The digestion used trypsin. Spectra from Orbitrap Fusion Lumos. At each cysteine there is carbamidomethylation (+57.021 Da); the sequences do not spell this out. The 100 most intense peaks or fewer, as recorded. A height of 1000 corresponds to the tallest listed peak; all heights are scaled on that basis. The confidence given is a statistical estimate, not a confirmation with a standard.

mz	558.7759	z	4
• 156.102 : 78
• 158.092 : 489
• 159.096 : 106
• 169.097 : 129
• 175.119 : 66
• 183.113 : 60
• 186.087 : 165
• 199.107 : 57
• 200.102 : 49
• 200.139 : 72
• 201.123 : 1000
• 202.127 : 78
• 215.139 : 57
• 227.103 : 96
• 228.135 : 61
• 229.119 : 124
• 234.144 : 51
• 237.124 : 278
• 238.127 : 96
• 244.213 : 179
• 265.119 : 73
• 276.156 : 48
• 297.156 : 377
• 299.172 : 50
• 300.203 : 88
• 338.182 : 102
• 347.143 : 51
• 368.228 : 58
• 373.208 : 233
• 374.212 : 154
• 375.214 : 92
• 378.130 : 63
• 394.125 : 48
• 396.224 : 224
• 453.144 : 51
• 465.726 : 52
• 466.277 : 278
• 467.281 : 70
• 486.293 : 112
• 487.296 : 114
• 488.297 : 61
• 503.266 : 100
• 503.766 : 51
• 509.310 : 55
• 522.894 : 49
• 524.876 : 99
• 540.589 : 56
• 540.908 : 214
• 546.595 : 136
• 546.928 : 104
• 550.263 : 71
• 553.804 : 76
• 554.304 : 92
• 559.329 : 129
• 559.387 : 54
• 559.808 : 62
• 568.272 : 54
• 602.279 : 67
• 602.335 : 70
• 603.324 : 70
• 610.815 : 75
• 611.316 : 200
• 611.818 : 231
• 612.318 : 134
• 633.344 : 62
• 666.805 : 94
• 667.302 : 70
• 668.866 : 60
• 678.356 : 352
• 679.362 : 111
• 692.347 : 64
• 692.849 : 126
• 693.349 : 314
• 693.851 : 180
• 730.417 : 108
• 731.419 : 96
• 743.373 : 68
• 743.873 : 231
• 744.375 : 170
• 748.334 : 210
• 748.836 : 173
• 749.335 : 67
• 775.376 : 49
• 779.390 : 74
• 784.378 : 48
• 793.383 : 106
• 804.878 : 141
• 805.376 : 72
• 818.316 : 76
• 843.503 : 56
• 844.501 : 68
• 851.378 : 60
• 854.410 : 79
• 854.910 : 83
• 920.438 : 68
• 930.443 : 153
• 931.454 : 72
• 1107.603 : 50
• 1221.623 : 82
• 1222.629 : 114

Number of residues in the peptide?
18 residues in total.

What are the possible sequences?
DIPAQVIYECIHDPDYRK (almost certain, 99%)

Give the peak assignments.
a2 at 201.123; a2 M+1 at 202.127; b2 at 229.119; PAQ internal at 297.156; AQV internal at 299.172; PAQV internal at 396.224; YEC internal at 453.144; y7^2 at 465.726; y3 at 466.277; y3 M+1 at 467.281; PAQVI internal at 509.310; y9^2 at 602.279; y10^2 at 666.805; y10^2 M+1 at 667.302; y5 at 678.356; y5 M+1 at 679.362; y11^2 at 748.334; y11^2 M+1 at 748.836; y11^2 M+2 at 749.335; y6-H2O at 775.376; y6 at 793.383; y12^2 at 804.878; y12^2 M+1 at 805.376; y13^2 at 854.410; y13^2 M+1 at 854.910; y7 at 930.443; y7 M+1 at 931.454

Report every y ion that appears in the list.
y3, y5, y6, y7, y9, y10, y11, y12 and y13.